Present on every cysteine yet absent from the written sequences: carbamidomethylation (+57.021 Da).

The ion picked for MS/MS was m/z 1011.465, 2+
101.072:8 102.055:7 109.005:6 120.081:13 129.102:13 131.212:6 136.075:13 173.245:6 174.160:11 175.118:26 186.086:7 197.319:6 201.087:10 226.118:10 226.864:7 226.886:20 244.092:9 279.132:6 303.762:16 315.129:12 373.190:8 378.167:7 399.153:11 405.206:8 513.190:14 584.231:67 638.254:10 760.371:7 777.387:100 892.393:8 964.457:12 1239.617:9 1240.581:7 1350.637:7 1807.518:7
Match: [Gln->pyro-Glu]-QSAENAAQYIADPQFTER
Conf.: fairly high
PTMs: cyclisation to pyroglutamate on the N-terminus; Molecular formula: C87H128N24O32; Monoisotopic mass: 2020.9126 Da; Intensity explained: 72%; From protein: E1 ubiquitin-activating enzyme (Uba1, Q8T0L3); Organism: Drosophila melanogaster; Precursor neutral mass: 2020.915 Da; Residues the ladder does not order: Q1-E4, A7-Q8, Y9-D12, P13-F15, T16-E17
Fragment ions: Q immonium at 101.072; E immonium at 102.055; F immonium at 120.081; Y immonium at 136.075; y1 at 175.118; internal-NA at 186.086; internal-AE at 201.087; internal-PQ at 226.118; internal-EN at 244.092; internal-AEN at 315.129; internal-FTE at 378.167; b4 at 399.153; y3 at 405.206; b5 at 513.190; b6 at 584.231; b7-NH3 at 638.254; y6-NH3 at 760.371; y6 at 777.387; y10 at 1239.617; y11-NH3 at 1350.637

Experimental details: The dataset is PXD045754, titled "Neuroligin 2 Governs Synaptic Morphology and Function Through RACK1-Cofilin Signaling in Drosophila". Taxonomy: Drosophila melanogaster. For digestion, trypsin was used. MS/MS on Q Exactive, fragmentation by HCD.